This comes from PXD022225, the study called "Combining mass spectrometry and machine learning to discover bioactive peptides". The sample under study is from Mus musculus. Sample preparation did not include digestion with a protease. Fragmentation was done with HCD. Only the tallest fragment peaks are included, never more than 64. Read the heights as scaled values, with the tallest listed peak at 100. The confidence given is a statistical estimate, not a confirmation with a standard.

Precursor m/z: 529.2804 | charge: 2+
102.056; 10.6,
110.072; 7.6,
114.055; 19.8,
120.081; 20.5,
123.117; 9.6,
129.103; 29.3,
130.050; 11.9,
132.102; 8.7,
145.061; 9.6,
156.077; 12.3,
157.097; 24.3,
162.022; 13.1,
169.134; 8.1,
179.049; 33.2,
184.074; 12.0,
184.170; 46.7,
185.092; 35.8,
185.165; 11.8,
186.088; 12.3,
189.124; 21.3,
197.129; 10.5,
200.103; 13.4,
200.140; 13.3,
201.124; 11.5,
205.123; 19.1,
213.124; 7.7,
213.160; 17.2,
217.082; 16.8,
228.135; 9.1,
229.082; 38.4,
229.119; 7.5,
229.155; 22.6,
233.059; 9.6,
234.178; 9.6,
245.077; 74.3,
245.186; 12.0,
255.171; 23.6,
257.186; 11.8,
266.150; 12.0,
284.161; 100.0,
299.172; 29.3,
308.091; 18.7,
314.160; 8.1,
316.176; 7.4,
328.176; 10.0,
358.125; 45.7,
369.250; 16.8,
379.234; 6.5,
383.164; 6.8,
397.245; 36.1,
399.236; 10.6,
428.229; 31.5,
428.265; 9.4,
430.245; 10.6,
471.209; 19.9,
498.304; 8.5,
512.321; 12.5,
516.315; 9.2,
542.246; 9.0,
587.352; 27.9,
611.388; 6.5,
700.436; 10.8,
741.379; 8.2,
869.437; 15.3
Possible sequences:
#1 (ac)-ADEIAKAQVA, 0.99
Theoretical neutral mass: 1056.5451 Da
Precursor mass error: +1.0 ppm
Explained intensity: 23%
Bond coverage: 7 of 9
From protein: Adenosine 5'-monophosphoramidase HINT1 (Hint1, P70349)
Protein's organism: Mus musculus
Peak assignments:
m/z 189.12: y2 +VA
m/z 516.32: y5 +KAQ
m/z 587.35: y6 +A
m/z 700.44: y7 +I
m/z 114.06: b1 +(ac)-A
m/z 229.08: b2 +D
m/z 358.13: b3 +E
m/z 471.21: b4 +I
m/z 542.25: b5 +A
m/z 741.38: b7 +KA
m/z 869.44: b8 +Q
m/z 299.17: y3-H2O
m/z 102.06: immonium E